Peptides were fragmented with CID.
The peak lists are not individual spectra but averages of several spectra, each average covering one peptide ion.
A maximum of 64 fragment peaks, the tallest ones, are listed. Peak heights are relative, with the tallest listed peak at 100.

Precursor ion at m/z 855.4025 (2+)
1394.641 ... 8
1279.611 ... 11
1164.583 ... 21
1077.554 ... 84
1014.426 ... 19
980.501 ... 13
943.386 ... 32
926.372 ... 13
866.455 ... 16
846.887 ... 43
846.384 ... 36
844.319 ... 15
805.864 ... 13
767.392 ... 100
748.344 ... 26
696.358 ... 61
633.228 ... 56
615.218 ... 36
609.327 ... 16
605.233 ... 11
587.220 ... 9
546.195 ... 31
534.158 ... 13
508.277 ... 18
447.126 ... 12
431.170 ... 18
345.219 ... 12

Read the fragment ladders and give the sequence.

A neutral mass of 1708.790 Da follows from the precursor at m/z 855.4025 with charge 2+.

y ions, from the C-terminus, starting at water plus a proton (19.018):
y? 345.219: +326.201 = residues not identified by this step
y? 508.277: +163.058 = Y
y? 609.327: +101.050 = T
y? 696.358: +87.031 = S
y? 767.392: +71.034 = A
y? 866.455: +99.063 = V
y? 980.501: +114.046 = N
y? 1077.554: +97.053 = P
y? 1164.583: +87.029 = S
y? 1279.611: +115.028 = D
y? 1394.641: +115.030 = D
Mass difference, last y ion to MH+: 315.16 = residues not identified by this step

b series, read from the N-terminus, beginning at a proton (1.007):
b? 431.170: +430.163 = residues not identified by this step
b? 546.195: +115.025 = D
b? 633.228: +87.033 = S
b? 844.319: +211.091 = possibly N + P
b? 943.386: +99.067 = V
b? 1014.426: +71.040 = A

These singly charged ions give only part of the sequence: [315.16 Da]DDSPNVASTY[326.201 Da].

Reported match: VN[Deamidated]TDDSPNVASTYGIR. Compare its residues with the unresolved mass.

315.16 = VN[Deamidated]T (calculated 315.143)
326.201 = GIR (calculated 326.207)
Its calculated mass is 1708.790 Da, and the precursor gives 1708.790.

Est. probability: 99%
Fragment ions:
y3: 345.22
b4: 431.17
int(N[Deamidated]TDD): 447.13
y4: 508.28
b5: 546.20
a6: 605.23
y5: 609.33
b6-H2O: 615.22
b6: 633.23
y6: 696.36
y14++: 748.34
y7: 767.39
y15++: 805.86
b8: 844.32
p-H2O++: 846.38
p-H2O++ 13C: 846.89
y8: 866.46
b9: 943.39
y9: 980.50
b10: 1014.43
y10: 1077.55
y11: 1164.58
y12: 1279.61
y13: 1394.64